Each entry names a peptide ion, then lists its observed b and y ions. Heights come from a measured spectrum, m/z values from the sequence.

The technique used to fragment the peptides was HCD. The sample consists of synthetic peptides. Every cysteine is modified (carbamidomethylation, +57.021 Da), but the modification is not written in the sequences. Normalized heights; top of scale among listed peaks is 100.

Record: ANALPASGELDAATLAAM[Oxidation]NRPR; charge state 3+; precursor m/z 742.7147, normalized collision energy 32
m/z 928.968 intensidad 100 y_18++;
m/z 257.124 intensidad 59 b_3+;
m/z 186.087 intensidad 34 b_2+;
m/z 844.923 intensidad 13 y_16++;
m/z 594.319 intensidad 9 y_11++;
m/z 880.441 intensidad 9 y_17++;
m/z 801.407 intensidad 6 y_15++;
m/z 272.172 intensidad 4 y_2+;
m/z 370.208 intensidad 4 b_4+;
m/z 708.375 intensidad 4 y_13++;
m/z 985.510 intensidad 4 y_19++;
m/z 1021.028 intensidad 3 y_20++;
m/z 175.119 intensidad 2 y_1+;
m/z 651.833 intensidad 2 y_12++;
m/z 772.896 intensidad 2 y_14++;
m/z 1187.631 intensidad 1 y_11+

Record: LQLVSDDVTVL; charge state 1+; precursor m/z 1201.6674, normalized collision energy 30
m/z 242.150 intensidad 100 b_2+;
m/z 355.234 intensidad 97 b_3+;
m/z 454.302 intensidad 30 b_4+;
m/z 771.388 intensidad 27 b_7+;
m/z 870.457 intensidad 8 b_8+;
m/z 656.361 intensidad 7 b_6+;
m/z 541.334 intensidad 6 b_5+;
m/z 971.504 intensidad 6 b_9+;
m/z 231.170 intensidad 2 y_2+;
m/z 332.218 intensidad 2 y_3+;
m/z 1070.573 intensidad 2 b_10+

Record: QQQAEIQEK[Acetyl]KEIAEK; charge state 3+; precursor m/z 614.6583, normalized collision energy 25
m/z 729.396 intensidad 100 y_12++;
m/z 793.425 intensidad 78 y_13++;
m/z 629.356 intensidad 67 y_10++;
m/z 693.877 intensidad 67 y_11++;
m/z 572.814 intensidad 28 y_9++;
m/z 508.785 intensidad 9 y_8++;
m/z 257.124 intensidad 8 b_2+;
m/z 444.263 intensidad 6 y_7++;
m/z 147.113 intensidad 5 y_1+;
m/z 1016.562 intensidad 5 y_8+;
m/z 347.193 intensidad 4 y_3+;
m/z 857.455 intensidad 4 y_14++;
m/z 460.277 intensidad 3 y_4+;
m/z 589.319 intensidad 3 y_5+;
m/z 717.414 intensidad 3 y_6+;
m/z 276.155 intensidad 2 y_2+;
m/z 359.211 intensidad 2 y_6++;
m/z 848.431 intensidad 2 b_14++;
m/z 887.520 intensidad 2 y_7+;
m/z 385.183 intensidad 1 b_3+;
m/z 585.263 intensidad 1 b_5+;
m/z 1144.621 intensidad 1 y_9+

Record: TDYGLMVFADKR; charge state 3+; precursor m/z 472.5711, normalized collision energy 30
m/z 636.346 intensidad 100 y_5+;
m/z 303.214 intensidad 70 y_2+;
m/z 735.415 intensidad 65 y_6+;
m/z 866.455 intensidad 50 y_7+;
m/z 217.082 intensidad 47 b_2+;
m/z 518.784 intensidad 40 y_9++;
m/z 600.316 intensidad 38 y_10++;
m/z 489.278 intensidad 30 y_4+;
m/z 433.731 intensidad 24 y_7++;
m/z 490.273 intensidad 20 y_8++;
m/z 175.119 intensidad 14 y_1+;
m/z 318.677 intensidad 13 y_5++;
m/z 657.829 intensidad 13 y_11++;
m/z 1036.561 intensidad 12 y_9+;
m/z 368.211 intensidad 10 y_6++;
m/z 418.241 intensidad 10 y_3+;
m/z 979.539 intensidad 7 y_8+;
m/z 550.251 intensidad 5 b_5+;
m/z 681.291 intensidad 4 b_6+;
m/z 437.167 intensidad 3 b_4+

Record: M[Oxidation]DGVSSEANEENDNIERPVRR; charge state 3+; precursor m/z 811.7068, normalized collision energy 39
m/z 263.070 intensidad 100 b_2+;
m/z 175.119 intensidad 92 y_1+;
m/z 320.091 intensidad 55 b_3+;
m/z 520.310 intensidad 29 y_8++;
m/z 1007.980 intensidad 18 y_17++;
m/z 527.341 intensidad 11 y_4+;
m/z 856.427 intensidad 11 y_14++;
m/z 964.464 intensidad 9 y_16++;
m/z 634.845 intensidad 8 y_10++;
m/z 820.909 intensidad 7 y_13++;
m/z 920.948 intensidad 7 y_15++;
m/z 342.225 intensidad 5 y_5++;
m/z 419.159 intensidad 5 b_4+;
m/z 699.366 intensidad 5 y_11++;
m/z 763.887 intensidad 5 y_12++;
m/z 683.442 intensidad 4 y_5+;
m/z 463.288 intensidad 2 y_7++;
m/z 1086.025 intensidad 2 y_19++;
m/z 264.174 intensidad 1 y_4++;
m/z 577.823 intensidad 1 y_9++